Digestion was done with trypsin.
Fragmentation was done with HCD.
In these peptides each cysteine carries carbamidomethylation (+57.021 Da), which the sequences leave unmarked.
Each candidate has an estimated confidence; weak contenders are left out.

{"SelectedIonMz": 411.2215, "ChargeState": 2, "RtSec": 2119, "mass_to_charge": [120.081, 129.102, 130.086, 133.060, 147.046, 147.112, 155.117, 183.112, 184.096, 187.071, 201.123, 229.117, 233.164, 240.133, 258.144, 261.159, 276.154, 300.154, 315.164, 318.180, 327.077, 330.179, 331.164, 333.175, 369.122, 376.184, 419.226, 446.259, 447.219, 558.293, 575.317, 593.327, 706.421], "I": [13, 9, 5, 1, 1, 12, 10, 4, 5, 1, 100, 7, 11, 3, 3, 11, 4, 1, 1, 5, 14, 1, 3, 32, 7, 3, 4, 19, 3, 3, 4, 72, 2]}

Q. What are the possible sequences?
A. N(+0.98)IFLGEK
How sure: high

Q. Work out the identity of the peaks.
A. 147.112 [y1], 276.154 [y2], 333.175 [y3], 446.259 [y4], 593.327 [y5], 229.117 [b2], 376.184 [b3], 129.102 [y1-H2O], 130.086 [y1-NH3], 258.144 [y2-H2O], 315.164 [y3-H2O], 575.317 [y5-H2O], 201.123 [a2], 187.071 [internal-GE], 233.164 [internal-IF-CO], 261.159 [internal-IF], 300.154 [internal-LGE], 318.180 [internal-FLG], 447.219 [internal-FLGE], 120.081 [immonium F]

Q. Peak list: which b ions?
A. b2 and b3.

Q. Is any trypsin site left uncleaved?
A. No site was missed.